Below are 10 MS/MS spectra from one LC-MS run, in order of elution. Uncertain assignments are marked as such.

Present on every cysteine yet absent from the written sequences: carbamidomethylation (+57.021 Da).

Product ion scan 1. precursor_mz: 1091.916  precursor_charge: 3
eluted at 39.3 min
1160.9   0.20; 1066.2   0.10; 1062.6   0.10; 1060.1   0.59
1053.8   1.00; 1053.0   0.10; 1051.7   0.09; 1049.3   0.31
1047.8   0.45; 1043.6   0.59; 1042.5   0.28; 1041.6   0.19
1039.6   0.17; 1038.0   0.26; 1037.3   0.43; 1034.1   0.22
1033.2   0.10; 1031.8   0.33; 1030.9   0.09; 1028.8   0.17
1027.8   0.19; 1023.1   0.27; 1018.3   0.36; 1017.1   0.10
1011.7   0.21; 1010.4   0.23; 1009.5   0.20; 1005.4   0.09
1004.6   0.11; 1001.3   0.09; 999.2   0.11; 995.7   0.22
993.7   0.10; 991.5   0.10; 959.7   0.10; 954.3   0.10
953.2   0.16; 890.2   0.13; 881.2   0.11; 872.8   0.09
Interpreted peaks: 1009.5 [y8], 1018.3 [y16++], 1160.9 [y18++], 890.2 [y14++ or b13++]
Hits: {"DREIFYEREKQRKEVQERKHEQAIK with an M+1 precursor": "tentative"}

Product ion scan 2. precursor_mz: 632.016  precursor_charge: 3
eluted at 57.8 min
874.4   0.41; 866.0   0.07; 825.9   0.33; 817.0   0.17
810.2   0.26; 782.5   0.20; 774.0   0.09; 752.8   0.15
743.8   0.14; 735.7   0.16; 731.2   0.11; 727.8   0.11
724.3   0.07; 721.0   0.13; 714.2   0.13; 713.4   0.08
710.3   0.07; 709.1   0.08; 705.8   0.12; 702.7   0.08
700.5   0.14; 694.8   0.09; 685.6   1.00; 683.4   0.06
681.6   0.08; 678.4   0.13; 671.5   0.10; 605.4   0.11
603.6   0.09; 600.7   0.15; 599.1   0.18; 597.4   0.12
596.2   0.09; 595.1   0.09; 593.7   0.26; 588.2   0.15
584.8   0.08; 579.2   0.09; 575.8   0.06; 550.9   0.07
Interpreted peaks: 584.8 [y10++], 713.4 [y13++], 825.9 [y15++], 550.9 [y15+++], 810.2 [b15++], 874.4 [b16++]
Hits: {"DKSHAGELVNVLRQAKQ with an M+1 precursor": "confident"}
PTMs: none | Stretches of unproven order: D1-K2, S3-H4, A5-E7, L8-A15

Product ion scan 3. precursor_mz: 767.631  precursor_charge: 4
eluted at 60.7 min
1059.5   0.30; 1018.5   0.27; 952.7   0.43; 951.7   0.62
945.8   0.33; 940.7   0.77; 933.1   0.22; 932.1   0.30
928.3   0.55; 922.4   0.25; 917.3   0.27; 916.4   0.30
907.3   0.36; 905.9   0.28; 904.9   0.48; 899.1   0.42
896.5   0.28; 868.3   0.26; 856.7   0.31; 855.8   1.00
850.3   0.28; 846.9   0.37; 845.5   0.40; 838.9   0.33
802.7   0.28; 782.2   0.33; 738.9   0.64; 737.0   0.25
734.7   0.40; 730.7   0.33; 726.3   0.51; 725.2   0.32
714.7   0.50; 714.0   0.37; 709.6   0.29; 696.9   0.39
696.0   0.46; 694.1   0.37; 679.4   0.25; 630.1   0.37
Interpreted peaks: 907.3 [y9], 782.2 [y16++], 855.8 [y17++], 904.9 [y18++], 940.7 [y19++], 737.0 [y22+++], 899.1 [y26+++], 1059.5 [b10], 679.4 [b13++], 838.9 [b16++], 916.4 [b27+++], 1018.5 [y10-NH3]
Hits: {"DVASKQTEEAKAVFGDGVAKQENKSGASTN with an M+1 precursor": "confident"}
PTMs: none | Stretches of unproven order: D1-S4, K5-E8, E9-A10, G15-D16, G17-Q21, E22-A27, S28-N30

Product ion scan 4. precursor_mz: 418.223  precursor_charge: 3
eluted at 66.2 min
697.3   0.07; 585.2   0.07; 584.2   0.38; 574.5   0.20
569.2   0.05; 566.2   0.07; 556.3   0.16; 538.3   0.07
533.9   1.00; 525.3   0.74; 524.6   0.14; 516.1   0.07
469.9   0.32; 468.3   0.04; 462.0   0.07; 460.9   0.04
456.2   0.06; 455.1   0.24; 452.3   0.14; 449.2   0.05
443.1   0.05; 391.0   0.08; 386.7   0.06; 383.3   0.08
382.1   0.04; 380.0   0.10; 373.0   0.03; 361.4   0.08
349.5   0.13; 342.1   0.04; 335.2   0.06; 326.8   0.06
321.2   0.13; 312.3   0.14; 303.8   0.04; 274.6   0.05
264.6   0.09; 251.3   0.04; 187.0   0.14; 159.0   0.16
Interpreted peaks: 342.1 [y3], 455.1 [y4], 584.2 [y5], 697.3 [y6], 349.5 [y6++], 469.9 [y8++], 533.9 [y9++], 569.2 [y10++], 380.0 [y10+++], 187.0 [b2], 443.1 [b4], 556.3 [b5], 335.2 [b6++], 566.2 [y5-H2O], 538.3 [b5-H2O], 159.0 [a2], 524.6 [b9++ or y9-H2O++], 585.2 [y5 isotope]
Hits: {"DAQKLLELHGE": "confident"}
PTMs: none | Stretches of unproven order: H9-E11

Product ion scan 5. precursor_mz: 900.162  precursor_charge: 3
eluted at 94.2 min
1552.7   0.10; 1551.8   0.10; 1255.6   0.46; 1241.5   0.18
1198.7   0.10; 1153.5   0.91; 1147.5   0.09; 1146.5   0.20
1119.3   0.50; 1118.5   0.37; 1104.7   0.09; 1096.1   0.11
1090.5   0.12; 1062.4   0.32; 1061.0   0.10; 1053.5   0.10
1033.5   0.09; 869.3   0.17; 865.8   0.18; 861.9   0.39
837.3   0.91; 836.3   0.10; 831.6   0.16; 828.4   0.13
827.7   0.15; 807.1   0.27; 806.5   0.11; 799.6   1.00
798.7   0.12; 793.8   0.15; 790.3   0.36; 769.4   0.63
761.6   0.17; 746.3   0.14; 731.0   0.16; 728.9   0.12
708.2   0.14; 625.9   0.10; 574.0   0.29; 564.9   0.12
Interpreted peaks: 1241.5 [y11], 1551.8 [y14], 861.9 [y23+++], 1033.5 [b9], 1146.5 [b10], 574.0 [b10++], 728.9 [b13++], 1062.4 [b19++], 1118.5 [b20++], 746.3 [b20+++], 1198.7 [b21++], 799.6 [b21+++], 1255.6 [b22++], 837.3 [b22+++], 1147.5 [b10 isotope], 1552.7 [y14 isotope]
Hits: {"DKRFSGTIKLPNVPRPNMAICILG with an M+1 precursor": "fairly confident"}
PTMs: only the fixed ones | Stretches of unproven order: K2-K9, P11-V13, P14-A19, L23-G24

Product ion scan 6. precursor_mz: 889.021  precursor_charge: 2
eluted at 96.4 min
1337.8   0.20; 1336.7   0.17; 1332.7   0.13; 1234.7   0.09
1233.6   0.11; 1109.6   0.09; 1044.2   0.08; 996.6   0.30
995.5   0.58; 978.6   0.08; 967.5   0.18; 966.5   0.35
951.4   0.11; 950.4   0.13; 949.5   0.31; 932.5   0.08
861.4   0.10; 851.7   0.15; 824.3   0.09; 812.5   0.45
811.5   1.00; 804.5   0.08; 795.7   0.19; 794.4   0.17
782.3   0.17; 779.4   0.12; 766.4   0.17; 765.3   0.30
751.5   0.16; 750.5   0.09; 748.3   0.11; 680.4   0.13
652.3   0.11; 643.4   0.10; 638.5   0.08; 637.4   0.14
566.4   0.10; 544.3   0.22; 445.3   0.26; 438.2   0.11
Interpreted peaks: 445.3 [y4], 544.3 [y5], 643.4 [y6], 811.5 [y8], 995.5 [y10], 1336.7 [y13], 782.3 [b8], 966.5 [b10], 1233.6 [b13], 1332.7 [b14], 794.4 [y8-NH3], 978.6 [y10-NH3], 652.3 [b7-NH3], 765.3 [b8-NH3], 949.5 [b10-NH3], 766.4 [b8-NH3 isotope], 812.5 [y8 isotope], 950.4 [b10-NH3 isotope], 967.5 [b10 isotope], 996.6 [y10 isotope], 1234.7 [b13 isotope]
Hits: {"AVGNVNNIIAPAVVKANL": "fairly confident"}
PTMs: none | Stretches of unproven order: A1-V5, N6-I8, I9-A10, P11-A12, K15-L18

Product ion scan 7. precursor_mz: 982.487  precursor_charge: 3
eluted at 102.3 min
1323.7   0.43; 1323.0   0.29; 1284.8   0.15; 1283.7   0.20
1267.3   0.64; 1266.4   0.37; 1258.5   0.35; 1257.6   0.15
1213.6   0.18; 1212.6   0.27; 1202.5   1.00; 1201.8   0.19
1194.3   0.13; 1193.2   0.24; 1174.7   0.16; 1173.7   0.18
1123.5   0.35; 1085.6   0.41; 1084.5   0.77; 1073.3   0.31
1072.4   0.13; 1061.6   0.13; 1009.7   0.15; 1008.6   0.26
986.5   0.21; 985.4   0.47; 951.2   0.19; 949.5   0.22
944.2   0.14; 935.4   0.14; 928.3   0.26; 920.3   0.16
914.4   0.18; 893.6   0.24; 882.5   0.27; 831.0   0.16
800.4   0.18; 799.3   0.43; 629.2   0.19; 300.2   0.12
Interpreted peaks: 629.2 [y5], 799.3 [y7], 985.4 [y8], 1084.5 [y9], 1212.6 [y10], 1283.7 [y11], 928.3 [y17++], 1008.6 [y18++], 1123.5 [y20++], 1173.7 [y21++], 1202.5 [y22++], 1266.4 [y23++], 1323.0 [y24++], 882.5 [y24+++], 920.3 [y25+++], 1073.3 [b20++], 1193.2 [y22-H2O++], 1257.6 [y23-H2O++], 300.2 [b3 or b6++], 1072.4 [b10-NH3 or y19++], 800.4 [y7 isotope], 986.5 [y8 isotope], 1085.6 [y9 isotope], 1213.6 [y10 isotope], 1284.8 [y11 isotope]
Hits: {"DAIIEGTTKCAGCGNLAKVWGLFGRSY with an M+1 precursor": "confident"}
PTMs: only the fixed ones | Stretches of unproven order: D1-A2, T8-K9, A11-L16, G21-L22, F23-Y27

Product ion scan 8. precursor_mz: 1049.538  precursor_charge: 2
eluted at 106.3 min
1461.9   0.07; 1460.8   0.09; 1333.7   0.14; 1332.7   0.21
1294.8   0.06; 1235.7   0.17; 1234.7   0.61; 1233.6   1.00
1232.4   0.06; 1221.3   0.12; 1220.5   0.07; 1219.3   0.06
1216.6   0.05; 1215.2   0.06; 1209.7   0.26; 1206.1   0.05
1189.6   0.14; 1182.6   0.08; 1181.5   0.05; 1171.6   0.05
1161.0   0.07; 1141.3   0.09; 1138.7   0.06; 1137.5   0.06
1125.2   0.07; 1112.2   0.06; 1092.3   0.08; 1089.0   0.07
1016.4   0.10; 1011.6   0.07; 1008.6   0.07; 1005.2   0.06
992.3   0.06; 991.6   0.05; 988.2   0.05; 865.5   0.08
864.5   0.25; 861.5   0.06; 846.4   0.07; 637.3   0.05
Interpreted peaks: 861.5 [y8], 1008.6 [y9], 1233.6 [y11], 1332.7 [y12], 1460.8 [y13], 637.3 [b5], 864.5 [b7], 1216.6 [y11-NH3], 846.4 [b7-H2O], 865.5 [b7 isotope], 1234.7 [y11 isotope], 1333.7 [y12 isotope], 1461.9 [y13 isotope]
Hits: {"DYVCVKVPQFSWTRLAGA with an M+1 precursor": "fairly confident"}
PTMs: only the fixed ones | Stretches of unproven order: D1-V5, P8-Q9, S11-A18

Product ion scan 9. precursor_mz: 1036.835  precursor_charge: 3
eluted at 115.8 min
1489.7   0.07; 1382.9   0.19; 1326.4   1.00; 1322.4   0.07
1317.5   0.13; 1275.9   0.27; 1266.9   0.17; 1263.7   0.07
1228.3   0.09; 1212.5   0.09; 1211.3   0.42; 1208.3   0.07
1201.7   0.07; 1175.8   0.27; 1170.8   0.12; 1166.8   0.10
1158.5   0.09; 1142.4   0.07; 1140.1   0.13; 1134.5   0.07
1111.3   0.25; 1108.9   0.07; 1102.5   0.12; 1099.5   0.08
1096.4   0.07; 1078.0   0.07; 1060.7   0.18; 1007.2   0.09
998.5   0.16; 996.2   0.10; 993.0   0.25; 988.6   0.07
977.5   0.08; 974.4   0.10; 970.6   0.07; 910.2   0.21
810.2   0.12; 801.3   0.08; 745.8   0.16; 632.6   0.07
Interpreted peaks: 1263.7 [y11], 632.6 [y11++], 910.2 [y16++], 974.4 [y17++], 1060.7 [y19++], 1111.3 [y20++], 1175.8 [y21++], 1211.3 [y22++], 1275.9 [y23++], 1326.4 [y24++], 1382.9 [y25++], 998.5 [y27+++], 988.6 [b9], 993.0 [b27+++], 970.6 [b9-H2O], 1142.4 [b11-H2O], 745.8 [b14++ or y13++], 810.2 [y14++ or b15++], 1166.8 [y10 or y21-H2O++]
Hits: {"DDLITEAETATEAEEPEPEVQFGFKAKL with an M+1 precursor": "confident"}
PTMs: none | Stretches of unproven order: D2-L3, A10-T11, A13-E17, P18-K27

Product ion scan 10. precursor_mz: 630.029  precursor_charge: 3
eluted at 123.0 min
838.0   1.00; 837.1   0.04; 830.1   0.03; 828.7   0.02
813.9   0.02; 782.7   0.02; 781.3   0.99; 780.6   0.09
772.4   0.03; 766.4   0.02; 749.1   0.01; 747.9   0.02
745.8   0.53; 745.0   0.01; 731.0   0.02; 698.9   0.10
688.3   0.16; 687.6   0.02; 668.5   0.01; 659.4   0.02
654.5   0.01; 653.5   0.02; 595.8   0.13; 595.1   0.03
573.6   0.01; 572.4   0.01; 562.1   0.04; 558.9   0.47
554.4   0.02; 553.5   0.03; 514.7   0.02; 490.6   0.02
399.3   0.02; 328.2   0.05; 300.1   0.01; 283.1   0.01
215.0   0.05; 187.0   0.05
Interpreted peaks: 595.8 [y10++], 688.3 [y12++], 745.8 [y13++], 781.3 [y14++], 558.9 [y15+++], 215.0 [b2], 328.2 [b3], 399.3 [b4], 187.0 [a2]
Hits: {"DVIAN(deam)GQPLGRIVFKLF": "leaning", "DVIANGQ(deam)PLGRIVFKLF": "doubtful"}

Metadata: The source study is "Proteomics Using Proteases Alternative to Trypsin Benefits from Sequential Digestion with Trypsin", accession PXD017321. Origin (species): Schizosaccharomyces pombe OY26. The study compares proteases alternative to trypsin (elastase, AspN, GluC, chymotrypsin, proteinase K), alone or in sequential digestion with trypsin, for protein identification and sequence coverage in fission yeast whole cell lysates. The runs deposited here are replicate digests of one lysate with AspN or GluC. Experimental condition: strain: oy26; material: whole cell lysate; extract: in-gel digest with AspN. enzyme=Asp-N. The instrument was LTQ Orbitrap Elite, and the fragmentation method was CID. Low-resolution MS/MS; allow 0.5 m/z on fragment masses.